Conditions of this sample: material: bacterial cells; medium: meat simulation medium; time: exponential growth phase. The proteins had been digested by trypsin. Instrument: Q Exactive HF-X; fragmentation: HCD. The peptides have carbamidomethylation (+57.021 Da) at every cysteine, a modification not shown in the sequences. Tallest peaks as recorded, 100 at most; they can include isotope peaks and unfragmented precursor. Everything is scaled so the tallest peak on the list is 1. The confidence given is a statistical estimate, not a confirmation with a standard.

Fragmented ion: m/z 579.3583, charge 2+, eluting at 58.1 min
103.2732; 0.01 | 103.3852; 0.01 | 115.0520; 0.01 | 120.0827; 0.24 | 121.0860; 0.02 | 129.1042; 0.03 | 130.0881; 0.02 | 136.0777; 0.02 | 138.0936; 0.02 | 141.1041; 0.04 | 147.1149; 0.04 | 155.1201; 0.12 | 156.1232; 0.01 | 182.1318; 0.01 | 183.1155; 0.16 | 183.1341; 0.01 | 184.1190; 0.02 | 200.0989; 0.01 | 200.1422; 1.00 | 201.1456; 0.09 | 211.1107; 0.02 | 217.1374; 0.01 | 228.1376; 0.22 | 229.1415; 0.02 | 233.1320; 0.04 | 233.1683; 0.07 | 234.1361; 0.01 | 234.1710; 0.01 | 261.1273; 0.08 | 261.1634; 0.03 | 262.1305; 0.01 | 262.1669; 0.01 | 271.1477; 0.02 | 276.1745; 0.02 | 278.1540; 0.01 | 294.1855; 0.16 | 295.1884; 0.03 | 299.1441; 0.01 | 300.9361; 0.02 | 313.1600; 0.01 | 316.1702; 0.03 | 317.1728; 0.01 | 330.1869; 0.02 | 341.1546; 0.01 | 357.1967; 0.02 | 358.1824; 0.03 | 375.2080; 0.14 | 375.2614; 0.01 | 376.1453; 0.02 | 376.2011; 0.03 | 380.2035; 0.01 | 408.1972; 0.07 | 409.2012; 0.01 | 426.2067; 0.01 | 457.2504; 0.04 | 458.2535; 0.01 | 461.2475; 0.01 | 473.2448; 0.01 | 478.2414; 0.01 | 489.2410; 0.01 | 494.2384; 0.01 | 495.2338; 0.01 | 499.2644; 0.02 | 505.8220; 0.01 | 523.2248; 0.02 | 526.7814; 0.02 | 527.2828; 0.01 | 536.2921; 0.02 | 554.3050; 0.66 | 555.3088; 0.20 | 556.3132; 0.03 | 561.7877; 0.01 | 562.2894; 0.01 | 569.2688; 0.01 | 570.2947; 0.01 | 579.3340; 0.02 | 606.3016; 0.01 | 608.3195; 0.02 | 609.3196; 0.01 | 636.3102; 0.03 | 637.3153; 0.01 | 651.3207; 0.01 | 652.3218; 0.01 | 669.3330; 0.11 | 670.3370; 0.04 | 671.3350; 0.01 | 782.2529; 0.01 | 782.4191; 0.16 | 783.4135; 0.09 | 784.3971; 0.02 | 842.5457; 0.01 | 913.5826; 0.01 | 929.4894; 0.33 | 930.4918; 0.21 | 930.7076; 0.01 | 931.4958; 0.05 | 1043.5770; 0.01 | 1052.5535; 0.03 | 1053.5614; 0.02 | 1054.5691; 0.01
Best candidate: FPAGLLIGEIK - 0.85
Chemical formula: C56H92N12O14 | Error: +14.2 ppm | Matched intensity: 7% | Backbone bonds with an ion: 4 of 10 | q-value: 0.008 | Protein: Cell shape-determining protein MreC (mreC, A0A1D2KDT8) | Location: 235-245 | Observed mass: 1156.702 Da
Interpreted peaks: immonium F at 120.0827; y1 at 147.1149; b3 at 316.1702; y1-17 at 130.0881; immonium F 13C at 121.0860; y10^2+ at 505.8220; y8 at 842.5457; y9 at 913.5826; a2 at 217.1374; b3 13C at 317.1728